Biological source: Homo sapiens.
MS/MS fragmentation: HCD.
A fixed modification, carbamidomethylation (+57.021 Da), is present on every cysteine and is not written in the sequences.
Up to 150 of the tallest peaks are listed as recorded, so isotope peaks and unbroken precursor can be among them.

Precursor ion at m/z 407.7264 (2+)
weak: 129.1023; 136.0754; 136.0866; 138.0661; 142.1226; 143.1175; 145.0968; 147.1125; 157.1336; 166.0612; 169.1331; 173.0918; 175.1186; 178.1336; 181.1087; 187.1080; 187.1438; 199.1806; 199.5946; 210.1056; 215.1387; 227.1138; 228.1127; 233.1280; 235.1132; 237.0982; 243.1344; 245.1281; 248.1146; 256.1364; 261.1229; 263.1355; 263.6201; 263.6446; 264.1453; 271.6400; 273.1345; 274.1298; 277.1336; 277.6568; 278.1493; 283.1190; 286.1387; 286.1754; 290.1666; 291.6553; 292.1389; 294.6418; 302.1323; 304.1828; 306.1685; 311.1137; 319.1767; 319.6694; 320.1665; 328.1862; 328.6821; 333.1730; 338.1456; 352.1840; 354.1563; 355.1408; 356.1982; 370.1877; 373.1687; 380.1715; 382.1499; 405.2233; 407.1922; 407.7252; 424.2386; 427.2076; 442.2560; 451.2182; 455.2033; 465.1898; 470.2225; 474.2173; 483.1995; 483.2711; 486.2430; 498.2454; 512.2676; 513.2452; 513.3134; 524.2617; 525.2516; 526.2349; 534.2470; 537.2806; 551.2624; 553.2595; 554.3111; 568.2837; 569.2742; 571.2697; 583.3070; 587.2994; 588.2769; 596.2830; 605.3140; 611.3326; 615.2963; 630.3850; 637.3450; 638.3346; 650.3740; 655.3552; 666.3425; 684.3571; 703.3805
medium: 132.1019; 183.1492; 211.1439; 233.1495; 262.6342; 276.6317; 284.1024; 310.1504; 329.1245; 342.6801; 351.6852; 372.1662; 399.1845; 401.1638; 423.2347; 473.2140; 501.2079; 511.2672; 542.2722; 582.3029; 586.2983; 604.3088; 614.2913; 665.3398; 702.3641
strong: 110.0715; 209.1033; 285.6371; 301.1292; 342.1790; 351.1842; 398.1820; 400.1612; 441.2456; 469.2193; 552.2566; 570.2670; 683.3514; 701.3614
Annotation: 132.1019 = y1+ +L | 233.1495 = y2+ +T | 304.1828 = y3+ +A | 441.2456 = y4+ +H | 604.3088 = y5+ +Y | 701.3614 = y6+ +P | 351.1842 = y6++ | 211.1439 = b2+ +LP | 511.2672 = b4+ +YH | 256.1364 = b4++ | 582.3029 = b5+ +A | 291.6553 = b5++ | 683.3514 = b6+ +T | 342.1790 = b6++ | 215.1387 = y2-H2O+ | 286.1754 = y3-H2O+ | 423.2347 = y4-H2O+ | 586.2983 = y5-H2O+ | 356.1982 = b3-H2O+ | 665.3398 = b6-H2O+ | 333.1730 = b6-H2O++ | 183.1492 = a2+ | 483.2711 = a4+ | 554.3111 = a5+ | 655.3552 = a6+ | 407.7252 = prec++ | 292.1389 = int. HAT-H2O | 310.1504 = int. HAT | 372.1662 = int. YHA | 398.1820 = int. PYH | 469.2193 = int. PYHA | 473.2140 = int. YHAT | 570.2670 = int. PYHAT | 110.0715 = Imm-H | 136.0754 = Imm-Y | 342.6801 = b6++ 13C | 351.6852 = y6++ 13C | 352.1840 = y6++ 13C2 | 373.1687 = int. YHA 13C | 399.1845 = int. PYH 13C | 424.2386 = y4-H2O+ 13C | 470.2225 = int. PYHA 13C | 474.2173 = int. YHAT 13C | 512.2676 = b4+ 13C | 571.2697 = int. PYHAT 13C | 583.3070 = b5+ 13C | 587.2994 = y5-H2O+ 13C | 605.3140 = y5+ 13C | 666.3425 = b6-H2O+ 13C | 684.3571 = b6+ 13C | 702.3641 = y6+ 13C
Assignment: LPYHATL (prob. 99%)
Calculated monoisotopic mass: 813.4385 Da
Intensity explained: 58%
Residues whose order the peaks leave open: none